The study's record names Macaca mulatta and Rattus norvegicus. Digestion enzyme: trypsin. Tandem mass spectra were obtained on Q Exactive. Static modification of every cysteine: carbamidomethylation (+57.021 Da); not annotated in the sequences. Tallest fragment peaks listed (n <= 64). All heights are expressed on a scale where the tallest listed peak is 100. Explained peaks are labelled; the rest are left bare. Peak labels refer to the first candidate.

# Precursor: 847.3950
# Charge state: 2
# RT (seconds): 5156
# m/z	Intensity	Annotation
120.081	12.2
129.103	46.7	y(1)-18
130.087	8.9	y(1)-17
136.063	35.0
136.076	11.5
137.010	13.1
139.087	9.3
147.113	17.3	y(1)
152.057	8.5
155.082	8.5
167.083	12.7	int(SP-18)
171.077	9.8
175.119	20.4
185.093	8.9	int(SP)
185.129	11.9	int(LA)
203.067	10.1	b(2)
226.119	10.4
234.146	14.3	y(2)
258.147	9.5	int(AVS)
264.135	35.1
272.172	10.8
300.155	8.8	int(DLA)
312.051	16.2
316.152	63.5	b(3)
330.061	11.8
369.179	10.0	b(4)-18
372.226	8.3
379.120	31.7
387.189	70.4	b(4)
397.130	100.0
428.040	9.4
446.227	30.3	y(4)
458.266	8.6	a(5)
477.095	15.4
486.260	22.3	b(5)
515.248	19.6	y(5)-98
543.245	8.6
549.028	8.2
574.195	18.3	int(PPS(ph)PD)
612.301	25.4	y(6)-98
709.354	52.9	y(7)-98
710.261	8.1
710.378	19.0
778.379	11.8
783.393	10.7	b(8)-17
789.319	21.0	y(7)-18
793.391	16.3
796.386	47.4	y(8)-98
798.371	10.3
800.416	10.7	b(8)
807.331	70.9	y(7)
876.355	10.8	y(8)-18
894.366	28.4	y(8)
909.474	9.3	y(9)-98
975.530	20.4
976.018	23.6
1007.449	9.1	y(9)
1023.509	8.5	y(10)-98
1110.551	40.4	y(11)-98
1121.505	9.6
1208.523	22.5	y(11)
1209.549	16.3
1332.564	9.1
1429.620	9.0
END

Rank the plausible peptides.
SDLAVSNISPPS(ph)PDSK (strong, 90%)